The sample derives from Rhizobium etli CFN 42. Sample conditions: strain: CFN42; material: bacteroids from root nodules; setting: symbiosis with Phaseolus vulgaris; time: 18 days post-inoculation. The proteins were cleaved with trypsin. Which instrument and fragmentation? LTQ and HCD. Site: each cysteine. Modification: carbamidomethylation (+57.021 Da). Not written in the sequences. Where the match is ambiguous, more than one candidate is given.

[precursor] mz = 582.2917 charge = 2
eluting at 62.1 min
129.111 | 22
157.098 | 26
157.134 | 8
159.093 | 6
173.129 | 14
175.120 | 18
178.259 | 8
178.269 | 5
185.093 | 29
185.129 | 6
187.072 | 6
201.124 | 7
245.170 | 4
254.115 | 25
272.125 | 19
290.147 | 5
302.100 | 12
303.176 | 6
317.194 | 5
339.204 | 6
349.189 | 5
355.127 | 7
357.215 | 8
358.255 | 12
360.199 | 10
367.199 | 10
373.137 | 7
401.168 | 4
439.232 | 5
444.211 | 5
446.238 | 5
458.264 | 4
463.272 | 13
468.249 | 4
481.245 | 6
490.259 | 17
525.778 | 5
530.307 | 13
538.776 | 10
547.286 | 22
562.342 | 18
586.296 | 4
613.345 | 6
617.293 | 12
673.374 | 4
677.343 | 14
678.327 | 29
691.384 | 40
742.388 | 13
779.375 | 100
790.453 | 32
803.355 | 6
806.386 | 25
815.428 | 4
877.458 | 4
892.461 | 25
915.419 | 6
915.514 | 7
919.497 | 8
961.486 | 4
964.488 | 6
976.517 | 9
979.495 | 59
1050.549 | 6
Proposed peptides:
- SPSITMTEAAR, probability 0.99
Modified residues: none
Chemical formula: C47H82N14O18S
Error: +3.1 ppm
Intensity explained: 49%
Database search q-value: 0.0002
Taxon: Rhizobium etli
Observed mass: 1162.569 Da
Peak assignments: [(157.10, "a2"), (173.13, "int. SI-CO"), (175.12, "y1"), (185.09, "b2"), (201.12, "int. SI"), (254.12, "b3-H2O"), (272.13, "b3"), (317.19, "y3"), (367.20, "b4-H2O"), (446.24, "y4"), (468.25, "b5-H2O"), (481.25, "y9-H2O^2+"), (538.78, "y10^2+"), (547.29, "y5"), (678.33, "y6"), (779.38, "y7"), (892.46, "y8"), (961.49, "y9-H2O"), (979.50, "y9")]